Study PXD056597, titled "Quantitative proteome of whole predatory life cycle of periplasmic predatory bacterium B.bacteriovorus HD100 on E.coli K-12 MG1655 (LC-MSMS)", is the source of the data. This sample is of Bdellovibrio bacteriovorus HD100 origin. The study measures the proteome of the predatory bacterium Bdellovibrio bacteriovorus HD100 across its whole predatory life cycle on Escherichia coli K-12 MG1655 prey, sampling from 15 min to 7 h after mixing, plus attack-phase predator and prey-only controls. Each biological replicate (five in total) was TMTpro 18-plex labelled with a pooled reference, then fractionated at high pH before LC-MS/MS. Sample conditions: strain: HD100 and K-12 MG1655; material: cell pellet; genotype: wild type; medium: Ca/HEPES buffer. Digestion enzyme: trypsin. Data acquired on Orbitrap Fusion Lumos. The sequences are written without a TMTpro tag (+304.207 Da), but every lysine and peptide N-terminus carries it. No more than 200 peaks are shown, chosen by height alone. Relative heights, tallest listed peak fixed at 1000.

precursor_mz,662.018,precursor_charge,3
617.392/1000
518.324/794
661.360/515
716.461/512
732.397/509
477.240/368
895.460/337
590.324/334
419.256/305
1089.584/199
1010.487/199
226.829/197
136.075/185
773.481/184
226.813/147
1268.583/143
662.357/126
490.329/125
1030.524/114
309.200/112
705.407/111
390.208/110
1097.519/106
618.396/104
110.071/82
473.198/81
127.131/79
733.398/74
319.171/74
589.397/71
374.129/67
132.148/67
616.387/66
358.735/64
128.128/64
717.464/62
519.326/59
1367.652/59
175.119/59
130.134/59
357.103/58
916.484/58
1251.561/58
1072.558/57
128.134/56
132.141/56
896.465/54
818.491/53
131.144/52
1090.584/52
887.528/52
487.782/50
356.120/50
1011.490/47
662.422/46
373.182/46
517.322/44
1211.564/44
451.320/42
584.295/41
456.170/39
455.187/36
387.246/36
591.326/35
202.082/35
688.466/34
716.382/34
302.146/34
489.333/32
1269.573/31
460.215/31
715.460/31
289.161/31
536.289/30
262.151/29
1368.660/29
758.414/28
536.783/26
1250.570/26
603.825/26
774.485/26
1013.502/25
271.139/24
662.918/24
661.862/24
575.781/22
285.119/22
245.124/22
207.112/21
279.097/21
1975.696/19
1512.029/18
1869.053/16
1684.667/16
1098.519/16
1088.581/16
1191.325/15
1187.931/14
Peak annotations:
175.119	y1
262.151	y2
319.171	y3
390.208	y4
477.240	y5
590.324	y6
732.397	y8
895.460	y9
1010.487	y10
1097.519	y11
1211.564	y12
1268.583	y13
1367.652	y14
419.256	b1
518.324	b2
617.392	b3
716.461	b4
773.481	b5
887.528	b6
1089.584	b8
245.124	y2-17
302.146	y3-17
373.182	y4-17
460.215	y5-17
1250.570	y13-18
1251.561	y13-17
1072.558	b8-17
490.329	a2
589.397	a3
688.466	a4
202.082	NS internal
271.139	VGN internal
279.097	DY internal
374.129	GNSD internal
136.075	imm(Y)
127.131	reporter
128.128	reporter
128.134	reporter
130.134	reporter
131.144	reporter
132.141	reporter
132.148	reporter
519.326	b2 iso1
591.326	y6 iso1
618.396	b3 iso1
717.464	b4 iso1
733.398	y8 iso1
774.485	b5 iso1
896.465	y9 iso1
1011.490	y10 iso1
1090.584	b8 iso1
1098.519	y11 iso1
1368.660	y14 iso1
Rank 1: NVVVGNSDYAALSAGSR
Posterior probability: 99%
Chemical formula: C78[13C]7H139N23[15N]2O29
Intensity explained: 73%
Bond coverage: 15 of 16
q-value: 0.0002
Source protein: Cytochrome c domain-containing protein (Bd1159, Q6MNS8)
Residues: 351-367
Protein's organism: Bdellovibrio bacteriovorus